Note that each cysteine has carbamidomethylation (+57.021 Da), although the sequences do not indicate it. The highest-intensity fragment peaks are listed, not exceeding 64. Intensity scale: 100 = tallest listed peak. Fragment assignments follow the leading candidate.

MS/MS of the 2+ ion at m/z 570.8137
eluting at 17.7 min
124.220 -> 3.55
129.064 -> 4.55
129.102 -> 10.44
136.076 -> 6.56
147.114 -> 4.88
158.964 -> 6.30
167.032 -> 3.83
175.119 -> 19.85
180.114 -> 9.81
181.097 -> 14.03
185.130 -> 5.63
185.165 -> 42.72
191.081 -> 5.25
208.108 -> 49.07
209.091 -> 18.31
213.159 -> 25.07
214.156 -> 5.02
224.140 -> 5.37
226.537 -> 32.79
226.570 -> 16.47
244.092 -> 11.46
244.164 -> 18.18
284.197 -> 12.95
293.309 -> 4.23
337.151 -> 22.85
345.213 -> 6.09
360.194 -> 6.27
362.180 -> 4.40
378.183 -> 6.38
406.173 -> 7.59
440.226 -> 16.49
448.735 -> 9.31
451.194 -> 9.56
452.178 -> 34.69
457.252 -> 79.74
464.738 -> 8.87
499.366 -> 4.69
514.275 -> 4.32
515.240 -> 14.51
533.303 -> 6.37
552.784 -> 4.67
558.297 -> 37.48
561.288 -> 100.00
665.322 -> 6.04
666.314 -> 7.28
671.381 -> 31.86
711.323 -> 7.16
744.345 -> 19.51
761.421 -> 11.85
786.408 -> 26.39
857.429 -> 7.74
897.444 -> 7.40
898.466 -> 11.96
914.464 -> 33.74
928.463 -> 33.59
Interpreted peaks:
y1-H2O 129.102
y1 147.114
a2 185.165
b2 213.159
b3 284.197
y3 378.183
y8^2 464.738
y4 515.240
y6 744.345
y7 857.429
y8 928.463
Top hit: VIALTQHCAK (0.99)
Error: +0.6 ppm
Explained intensity: 20%
Bond coverage: 6 of 9
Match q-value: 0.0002
Likely co-fragmented peptide: QPQDLTPGQR (2+), giving y1 175.119, y4 457.252, y5 558.297, y6 671.381, y7 786.408, y8 914.464

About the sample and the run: The sample originates from Fomitopsis pinicola. The proteins underwent trypsin digestion. Acquisition was done on Orbitrap Exploris 480.